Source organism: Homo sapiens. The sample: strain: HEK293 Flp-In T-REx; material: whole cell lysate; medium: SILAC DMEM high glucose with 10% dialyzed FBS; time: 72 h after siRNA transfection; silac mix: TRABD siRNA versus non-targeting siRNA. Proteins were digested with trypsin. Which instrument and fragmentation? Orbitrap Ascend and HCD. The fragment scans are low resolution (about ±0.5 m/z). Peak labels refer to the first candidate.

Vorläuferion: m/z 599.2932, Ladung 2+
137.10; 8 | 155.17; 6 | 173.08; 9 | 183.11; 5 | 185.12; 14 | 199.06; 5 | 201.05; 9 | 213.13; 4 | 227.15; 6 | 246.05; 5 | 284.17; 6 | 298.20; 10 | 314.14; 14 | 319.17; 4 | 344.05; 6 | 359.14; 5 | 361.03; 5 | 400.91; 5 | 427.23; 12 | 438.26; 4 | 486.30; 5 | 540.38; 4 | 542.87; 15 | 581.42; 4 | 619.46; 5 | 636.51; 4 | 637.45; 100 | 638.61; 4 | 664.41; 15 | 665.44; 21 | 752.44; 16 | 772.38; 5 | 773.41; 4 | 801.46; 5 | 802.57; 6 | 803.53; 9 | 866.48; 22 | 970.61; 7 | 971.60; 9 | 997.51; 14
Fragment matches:
185.12: y1 +R[+10.0083]
427.23: y3 +LE
540.38: y4 +L
637.45: y5 +P
319.17: y5++
752.44: y6 +D
866.48: y7 +N
997.51: y8 +M
201.05: b2 +EA
619.46: y5-H2O
183.11: b2-H2O
173.08: a2
314.14: y2 or b3-H2O
638.61: y5 isotope
Likeliest peptide: EAMNDPLLER[+10.0083]
Reliability: very strong
Alternative assignments: none close
Modifications: a heavy SILAC label on R10
Chemical formula: C43[13C]6H82N10[15N]4O18S
Monoisotopic mass: 1196.5735 Da
Precursor mass error: -1.4 ppm
Backbone bonds with an ion: 7 of 9
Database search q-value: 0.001
Taxon: Homo sapiens
Measured neutral mass: 1196.572 Da
Residues whose order the peaks leave open: E1-A2, L8-E9